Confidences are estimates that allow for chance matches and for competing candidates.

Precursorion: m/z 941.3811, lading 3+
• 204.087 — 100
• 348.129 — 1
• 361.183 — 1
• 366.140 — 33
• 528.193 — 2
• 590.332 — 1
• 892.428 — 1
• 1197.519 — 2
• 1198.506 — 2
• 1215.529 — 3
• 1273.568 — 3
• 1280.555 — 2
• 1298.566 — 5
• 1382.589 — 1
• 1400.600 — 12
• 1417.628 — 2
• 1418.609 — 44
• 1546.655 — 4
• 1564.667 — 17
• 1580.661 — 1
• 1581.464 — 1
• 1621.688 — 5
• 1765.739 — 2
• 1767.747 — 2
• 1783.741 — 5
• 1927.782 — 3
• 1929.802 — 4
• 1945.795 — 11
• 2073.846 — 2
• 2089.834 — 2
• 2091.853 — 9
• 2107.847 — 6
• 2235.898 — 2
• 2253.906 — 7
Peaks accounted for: no ion series assigned
Candidate sequences: no reliable match
Neutral mass: 2821.121 Da

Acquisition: In terms of species, the sample is from Homo sapiens. Conditions of this sample: strain: U2OS; material: cells; genotype: stable HA-RelA expression; treatment: etoposide; dose: 50 µM; time: 120 min; medium: DMEM with 10% FBS; extract: anti-HA RelA immunoprecipitation, TiO2 phosphopeptide enrichment. Proteins were proteolysed with trypsin. Recorded with HCD fragmentation (instrument: Q Exactive HF).